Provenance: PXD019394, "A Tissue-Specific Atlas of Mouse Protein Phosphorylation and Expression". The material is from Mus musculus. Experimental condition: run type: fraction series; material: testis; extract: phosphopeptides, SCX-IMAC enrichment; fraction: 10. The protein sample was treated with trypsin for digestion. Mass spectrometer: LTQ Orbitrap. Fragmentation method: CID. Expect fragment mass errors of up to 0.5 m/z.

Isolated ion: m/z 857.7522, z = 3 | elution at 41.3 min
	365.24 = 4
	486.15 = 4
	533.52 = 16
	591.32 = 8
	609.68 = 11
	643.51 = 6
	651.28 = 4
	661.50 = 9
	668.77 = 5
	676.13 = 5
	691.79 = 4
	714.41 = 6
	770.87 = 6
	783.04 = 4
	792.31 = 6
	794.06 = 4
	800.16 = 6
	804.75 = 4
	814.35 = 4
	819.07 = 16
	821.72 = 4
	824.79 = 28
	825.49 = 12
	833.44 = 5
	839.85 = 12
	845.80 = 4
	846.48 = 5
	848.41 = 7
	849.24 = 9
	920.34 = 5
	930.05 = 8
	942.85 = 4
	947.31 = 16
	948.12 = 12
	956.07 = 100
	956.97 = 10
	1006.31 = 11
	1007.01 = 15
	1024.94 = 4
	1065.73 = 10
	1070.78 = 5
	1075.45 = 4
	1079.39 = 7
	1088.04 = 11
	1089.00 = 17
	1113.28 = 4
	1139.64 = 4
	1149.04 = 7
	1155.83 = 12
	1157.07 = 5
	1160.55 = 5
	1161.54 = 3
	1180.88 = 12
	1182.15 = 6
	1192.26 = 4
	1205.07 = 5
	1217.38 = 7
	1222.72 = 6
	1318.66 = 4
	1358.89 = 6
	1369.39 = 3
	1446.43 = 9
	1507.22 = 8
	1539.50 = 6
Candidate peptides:
1) IPGEYTPPPLSTTGNSTSMNHLEK (confidence 90%)
Chemical formula: C111H175N29O39S; Error: +1.0 ppm; Matched intensity: 33%; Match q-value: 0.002; From protein: RNA-binding protein 44 (Rbm44, Q3V089); Location: 865-888
Explained peaks:
| m/z | ion |
|---|---|
| 1160.55 | y10 |
| 609.68 | y11²⁺ |
| 1318.66 | y12 |
| 956.07 | y18²⁺ |
| 1088.04 | y20²⁺ |
| 661.50 | b6 |
| 1065.73 | b10 |
| 533.52 | b10²⁺ |
| 947.31 | y18-H2O²⁺ |
| 643.51 | b6-H2O |
| 1161.54 | y10 iso1 |